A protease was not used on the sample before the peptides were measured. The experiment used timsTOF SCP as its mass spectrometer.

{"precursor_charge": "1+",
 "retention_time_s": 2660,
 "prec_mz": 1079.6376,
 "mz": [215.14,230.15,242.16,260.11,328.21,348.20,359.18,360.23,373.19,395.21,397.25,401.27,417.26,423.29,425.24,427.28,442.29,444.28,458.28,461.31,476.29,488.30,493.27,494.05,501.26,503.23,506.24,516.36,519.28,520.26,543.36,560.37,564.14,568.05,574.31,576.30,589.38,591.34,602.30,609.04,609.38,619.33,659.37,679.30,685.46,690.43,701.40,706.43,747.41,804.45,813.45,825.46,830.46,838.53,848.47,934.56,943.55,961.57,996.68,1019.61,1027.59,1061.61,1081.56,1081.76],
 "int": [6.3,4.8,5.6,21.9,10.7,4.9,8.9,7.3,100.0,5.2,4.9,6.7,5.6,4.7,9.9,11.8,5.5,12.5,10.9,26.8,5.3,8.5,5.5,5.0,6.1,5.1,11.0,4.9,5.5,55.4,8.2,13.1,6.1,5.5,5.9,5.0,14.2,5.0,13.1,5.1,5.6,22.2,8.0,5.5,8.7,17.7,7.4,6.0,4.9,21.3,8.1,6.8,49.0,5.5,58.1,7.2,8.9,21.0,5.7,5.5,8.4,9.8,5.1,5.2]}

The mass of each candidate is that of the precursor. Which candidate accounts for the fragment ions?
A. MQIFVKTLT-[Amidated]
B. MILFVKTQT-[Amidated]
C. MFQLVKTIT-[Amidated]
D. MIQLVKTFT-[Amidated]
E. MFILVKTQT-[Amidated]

Which one? A, MQIFVKTLT-[Amidated]. Per candidate, the matched b and y ions number 9 for A, 3 for B, 7 for C, 2 for D and 3 for E.

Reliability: very strong
Peak assignments: b3 at 373.19, b7 at 848.47, b4 at 520.26, b7-H2O at 830.46, y4 at 461.31, b5 at 619.33, b2 at 260.11, b8 at 961.57, y6-NH3 at 690.43, y5 at 560.37, b5-NH3 at 602.30, y4-NH3 at 444.28, prec-H2O at 1061.61, b8-H2O at 943.55, y5-NH3 at 543.36, internal IFV at 360.23, internal TL at 215.14, internal FVKT at 476.29, b4-NH3 at 503.23, a5 at 591.34, b6 at 747.41, internal KT at 230.15